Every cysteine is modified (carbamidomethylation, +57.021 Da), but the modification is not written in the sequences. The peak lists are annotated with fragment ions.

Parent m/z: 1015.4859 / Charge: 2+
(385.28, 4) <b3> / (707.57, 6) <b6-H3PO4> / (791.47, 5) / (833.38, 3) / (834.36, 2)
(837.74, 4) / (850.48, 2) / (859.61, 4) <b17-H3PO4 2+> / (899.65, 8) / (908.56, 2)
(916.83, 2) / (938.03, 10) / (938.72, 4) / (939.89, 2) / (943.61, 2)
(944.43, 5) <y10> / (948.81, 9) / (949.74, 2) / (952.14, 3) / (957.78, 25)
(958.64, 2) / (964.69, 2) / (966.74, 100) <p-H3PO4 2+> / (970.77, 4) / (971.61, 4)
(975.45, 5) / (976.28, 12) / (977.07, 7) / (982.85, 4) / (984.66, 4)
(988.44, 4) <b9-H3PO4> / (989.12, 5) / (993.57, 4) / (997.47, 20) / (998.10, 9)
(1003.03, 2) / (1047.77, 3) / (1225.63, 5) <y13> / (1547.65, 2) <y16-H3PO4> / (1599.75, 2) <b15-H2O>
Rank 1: RVEPRS[Phospho]PSPSGANTTPTPV
Chance of being right: 0.75
Close rivals: RVEPRSPS[Phospho]PSGANTTPTPV 0.10
These differ only in where the modification sits.
Organism: Arabidopsis thaliana
Neutral mass: 2028.957 Da

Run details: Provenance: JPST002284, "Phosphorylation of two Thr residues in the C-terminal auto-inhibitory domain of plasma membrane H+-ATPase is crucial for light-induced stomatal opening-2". The sample comes from Arabidopsis thaliana. Recorded for this sample: material: guard cell protoplasts; extract: phosphopeptide enrichment (HAMMOC titania). enzyme=trypsin. What were the spectra measured on? LTQ Orbitrap. MS2 resolution: low (0.5 m/z tolerance).